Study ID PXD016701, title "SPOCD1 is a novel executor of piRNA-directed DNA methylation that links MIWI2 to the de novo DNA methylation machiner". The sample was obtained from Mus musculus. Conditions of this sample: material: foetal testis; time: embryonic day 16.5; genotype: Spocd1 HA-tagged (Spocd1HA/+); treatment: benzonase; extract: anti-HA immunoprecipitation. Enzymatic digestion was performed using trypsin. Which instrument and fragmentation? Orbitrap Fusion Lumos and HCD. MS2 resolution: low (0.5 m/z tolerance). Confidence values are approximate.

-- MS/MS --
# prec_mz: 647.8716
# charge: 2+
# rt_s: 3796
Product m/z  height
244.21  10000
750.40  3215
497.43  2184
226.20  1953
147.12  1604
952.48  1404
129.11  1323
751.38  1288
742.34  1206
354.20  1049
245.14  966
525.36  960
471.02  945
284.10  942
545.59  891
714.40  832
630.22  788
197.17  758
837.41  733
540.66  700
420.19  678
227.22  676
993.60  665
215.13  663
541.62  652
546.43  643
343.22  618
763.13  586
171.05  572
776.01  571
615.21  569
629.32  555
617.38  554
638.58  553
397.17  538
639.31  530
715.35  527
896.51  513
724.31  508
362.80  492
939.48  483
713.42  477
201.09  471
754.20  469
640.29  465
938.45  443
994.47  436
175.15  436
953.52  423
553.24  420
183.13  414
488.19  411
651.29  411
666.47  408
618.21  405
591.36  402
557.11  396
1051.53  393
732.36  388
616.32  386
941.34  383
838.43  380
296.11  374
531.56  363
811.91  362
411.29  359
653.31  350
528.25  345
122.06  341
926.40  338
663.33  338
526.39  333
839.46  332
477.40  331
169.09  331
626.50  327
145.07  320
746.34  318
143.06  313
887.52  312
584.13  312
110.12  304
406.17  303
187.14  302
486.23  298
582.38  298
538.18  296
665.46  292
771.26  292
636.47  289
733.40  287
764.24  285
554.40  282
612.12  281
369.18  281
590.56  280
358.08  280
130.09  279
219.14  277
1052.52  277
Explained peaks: 129.11 y1-H2O, 147.12 y1, 187.14 a2, 197.17 b2-H2O, 215.13 b2, 226.20 y2-H2O, 244.21 y2, 284.10 b3-H2O, 343.22 y3, 497.43 y9(2+), 714.40 a7, 724.31 b7-H2O, 742.34 b7, 896.51 y8, 952.48 b9, 953.52 b9 isotope, 993.60 y9, 994.47 y9 isotope, 1051.53 b10, 1052.52 b10 isotope
Proposed sequence: [+42.0106]-ATSPQKSPLVPK (very strong, 99%)
Formula: C58H99N15O18
Calculated monoisotopic mass: 1293.7293 Da
Bond coverage: 7 of 11
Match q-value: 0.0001